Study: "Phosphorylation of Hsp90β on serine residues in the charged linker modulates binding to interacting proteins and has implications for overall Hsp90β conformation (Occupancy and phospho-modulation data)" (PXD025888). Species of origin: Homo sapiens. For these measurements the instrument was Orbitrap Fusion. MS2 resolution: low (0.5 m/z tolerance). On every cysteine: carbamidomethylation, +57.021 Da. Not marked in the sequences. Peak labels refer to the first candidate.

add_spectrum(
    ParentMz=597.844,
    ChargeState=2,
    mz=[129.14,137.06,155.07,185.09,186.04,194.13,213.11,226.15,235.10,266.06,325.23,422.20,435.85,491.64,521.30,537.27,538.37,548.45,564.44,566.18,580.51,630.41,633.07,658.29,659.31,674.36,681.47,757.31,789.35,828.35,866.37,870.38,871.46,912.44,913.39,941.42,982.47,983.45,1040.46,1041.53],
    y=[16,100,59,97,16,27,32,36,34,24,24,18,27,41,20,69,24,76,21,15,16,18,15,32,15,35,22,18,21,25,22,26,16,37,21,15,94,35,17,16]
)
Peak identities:
y1-H2O 137.06
y1 155.07
a2 185.09
b2 213.11
y2 226.15
y3 325.23
y4-H2O 422.20
b8++ 435.85
y9++ 491.64
b5 521.30
y5 537.27
y5 isotope 538.37
y10++ 548.45
b6 658.29
b6 isotope 659.31
y6 674.36
y7 789.35
b8 870.38
b8 isotope 871.46
y9 982.47
y9 isotope 983.45
b10 1040.46
Sequence: VLGK(+8.01)DHPDVAK(+8.01)
Confidence: very strong, 99%
Alternative assignments: -
Calculated monoisotopic mass: 1193.6739 Da | Backbone bonds with an ion: 8 of 10 | Observed mass: 1193.673 Da | Residues whose order the peaks leave open: G3-K4, P7-D8